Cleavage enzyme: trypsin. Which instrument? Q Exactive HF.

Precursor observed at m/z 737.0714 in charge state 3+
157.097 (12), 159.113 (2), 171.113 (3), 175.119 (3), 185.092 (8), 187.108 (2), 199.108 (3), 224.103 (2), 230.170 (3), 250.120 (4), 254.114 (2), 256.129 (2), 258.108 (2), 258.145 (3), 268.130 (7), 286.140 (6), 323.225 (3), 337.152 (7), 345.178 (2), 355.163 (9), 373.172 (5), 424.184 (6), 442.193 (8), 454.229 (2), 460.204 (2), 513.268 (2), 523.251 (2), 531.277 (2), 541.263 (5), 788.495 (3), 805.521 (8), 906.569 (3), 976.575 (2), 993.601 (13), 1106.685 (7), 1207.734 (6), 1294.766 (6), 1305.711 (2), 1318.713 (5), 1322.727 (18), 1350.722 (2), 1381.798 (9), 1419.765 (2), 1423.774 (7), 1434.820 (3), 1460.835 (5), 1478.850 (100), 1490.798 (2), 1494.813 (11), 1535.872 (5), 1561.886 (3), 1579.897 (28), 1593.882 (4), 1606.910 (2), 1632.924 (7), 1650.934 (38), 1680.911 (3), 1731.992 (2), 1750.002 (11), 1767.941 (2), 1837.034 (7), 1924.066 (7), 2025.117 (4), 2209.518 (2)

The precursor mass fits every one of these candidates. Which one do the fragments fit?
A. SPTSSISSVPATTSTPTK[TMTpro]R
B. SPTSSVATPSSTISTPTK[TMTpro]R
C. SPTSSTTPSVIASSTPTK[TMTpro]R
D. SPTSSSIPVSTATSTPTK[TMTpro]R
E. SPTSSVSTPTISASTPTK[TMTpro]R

B - SPTSSVATPSSTISTPTK[TMTpro]R. Matching b and y ions: 12 for A, 19 for B, 12 for C, 12 for D and 13 for E.

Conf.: 99%
Annotation: 157.10 [a2], 159.11 [int SV-28], 171.11 [int VA], 175.12 [y1], 185.09 [b2], 187.11 [int SV], 199.11 [int PT], 258.15 [a3], 268.13 [b3-18], 286.14 [b3], 345.18 [a4], 355.16 [b4-18], 373.17 [b4], 442.19 [b5-18], 460.20 [b5], 541.26 [b6-18], 788.50 [y4-17], 805.52 [y4], 906.57 [y5], 976.58 [y6-17], 993.60 [y6], 1106.69 [y7], 1207.73 [y8], 1294.77 [y9], 1381.80 [y10], 1460.84 [y11-18], 1478.85 [y11], 1561.89 [y12-18], 1579.90 [y12], 1632.92 [y13-18], 1650.93 [y13], 1731.99 [y14-18], 1750.00 [y14], 1837.03 [y15], 1924.07 [y16], 2025.12 [y17]